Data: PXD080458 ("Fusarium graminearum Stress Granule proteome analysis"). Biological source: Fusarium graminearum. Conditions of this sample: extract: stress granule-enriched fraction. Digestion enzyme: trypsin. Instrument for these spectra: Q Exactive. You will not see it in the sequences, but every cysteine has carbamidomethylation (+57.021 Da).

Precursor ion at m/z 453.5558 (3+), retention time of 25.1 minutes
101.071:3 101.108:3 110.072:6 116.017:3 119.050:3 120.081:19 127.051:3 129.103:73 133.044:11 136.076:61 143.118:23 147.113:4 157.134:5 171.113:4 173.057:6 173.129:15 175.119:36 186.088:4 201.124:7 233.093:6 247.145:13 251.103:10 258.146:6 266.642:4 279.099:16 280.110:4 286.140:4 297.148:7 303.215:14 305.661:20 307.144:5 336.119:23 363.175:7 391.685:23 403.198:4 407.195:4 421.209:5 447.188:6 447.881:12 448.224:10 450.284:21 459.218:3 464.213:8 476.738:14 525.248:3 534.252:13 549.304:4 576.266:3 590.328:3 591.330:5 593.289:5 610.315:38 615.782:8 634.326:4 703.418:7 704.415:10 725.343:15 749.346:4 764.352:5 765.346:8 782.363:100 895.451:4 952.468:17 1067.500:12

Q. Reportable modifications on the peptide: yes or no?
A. Yes, modified as follows: deamidation on N3.

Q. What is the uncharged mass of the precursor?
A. Multiplying (m/z − 1.00728) by 3 gives a neutral mass of 1357.646 Da.

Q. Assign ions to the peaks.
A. y1 +R 175.12; y2 +K 303.22; y3 +F 450.28; y4 +C 610.32; y4++ 305.66; y5 +D 725.34; y5++ 363.18; y6 +G 782.36; y6++ 391.69; y7 +I 895.45; y7++ 448.22; y8 +G 952.47; y8++ 476.74; y9 +N[Deamidated] 1067.50; y9++ 534.25; y10++ +Y 615.78; b3 +KYN[Deamidated] 407.20; b4 +G 464.21; b6 +IG 634.33; b7 +D 749.35; y4-NH3 593.29; y4-NH3++ 297.15; y6-H2O 764.35; y9-H2O++ 525.25; b4-NH3 447.19; a1 101.11; parent-NH3+++ 447.88; internal GI-CO 143.12; internal GI 171.11; internal N[Deamidated]G 173.06; internal YN[Deamidated]-CO 251.10; internal YN[Deamidated] 279.10; internal N[Deamidated]GI 286.14; internal YN[Deamidated]G 336.12; imm F 120.08; imm C(cam) 133.04; imm Y 136.08

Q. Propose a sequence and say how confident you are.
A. {"KYN[Deamidated]GIGDCFKR": "very high, 99%"}

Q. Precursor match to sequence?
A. Computed m/z 453.5556, giving +0.5 ppm error.

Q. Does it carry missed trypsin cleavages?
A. 2, after K1 and K10.

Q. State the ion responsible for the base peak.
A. The ion y6 gives the peak at m/z 782.363; it corresponds to the last 6 residues (GDCFKR), charge 1+.

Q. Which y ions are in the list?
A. y1, y2, y3, y4, y5, y6, y7, y8, y9 and y10.